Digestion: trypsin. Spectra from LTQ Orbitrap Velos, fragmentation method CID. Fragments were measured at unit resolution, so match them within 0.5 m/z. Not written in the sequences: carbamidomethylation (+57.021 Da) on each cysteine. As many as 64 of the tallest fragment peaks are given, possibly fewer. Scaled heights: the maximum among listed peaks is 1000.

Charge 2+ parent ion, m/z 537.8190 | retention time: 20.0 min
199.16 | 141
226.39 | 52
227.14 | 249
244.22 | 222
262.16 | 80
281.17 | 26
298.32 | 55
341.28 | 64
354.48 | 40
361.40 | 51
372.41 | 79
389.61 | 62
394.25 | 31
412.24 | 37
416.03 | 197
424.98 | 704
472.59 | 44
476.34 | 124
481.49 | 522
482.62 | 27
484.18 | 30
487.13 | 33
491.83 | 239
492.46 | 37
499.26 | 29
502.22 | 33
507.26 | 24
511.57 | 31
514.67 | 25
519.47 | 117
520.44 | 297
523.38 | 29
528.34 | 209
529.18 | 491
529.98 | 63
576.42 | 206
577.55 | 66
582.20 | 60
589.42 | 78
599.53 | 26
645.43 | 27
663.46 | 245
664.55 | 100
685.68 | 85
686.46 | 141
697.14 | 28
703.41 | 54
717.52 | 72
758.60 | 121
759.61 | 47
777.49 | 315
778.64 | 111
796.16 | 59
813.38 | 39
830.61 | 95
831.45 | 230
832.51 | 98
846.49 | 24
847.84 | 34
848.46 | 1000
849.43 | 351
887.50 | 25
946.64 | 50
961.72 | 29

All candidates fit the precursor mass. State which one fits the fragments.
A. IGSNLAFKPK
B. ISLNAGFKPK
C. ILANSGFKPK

C
Matched b and y ions: 8 for A, 10 for B and 18 for C.

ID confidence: 0.99
Ion assignments: {"244.22": "y2", "372.41": "y3", "519.47": "y4", "576.42": "y5", "663.46": "y6", "777.49": "y7", "848.46": "y8", "424.98": "y8²⁺", "961.72": "y9", "481.49": "y9²⁺", "227.14": "b2", "298.32": "b3", "412.24": "b4", "499.26": "b5", "703.41": "b7", "645.43": "y6-H2O", "394.25": "b4-H2O", "686.46": "b7-NH3", "199.16": "a2", "831.45": "b8 or y8-NH3", "529.18": "prec-H2O²⁺", "577.55": "y5 iso1", "664.55": "y6 iso1", "778.64": "y7 iso1", "849.43": "y8 iso1"}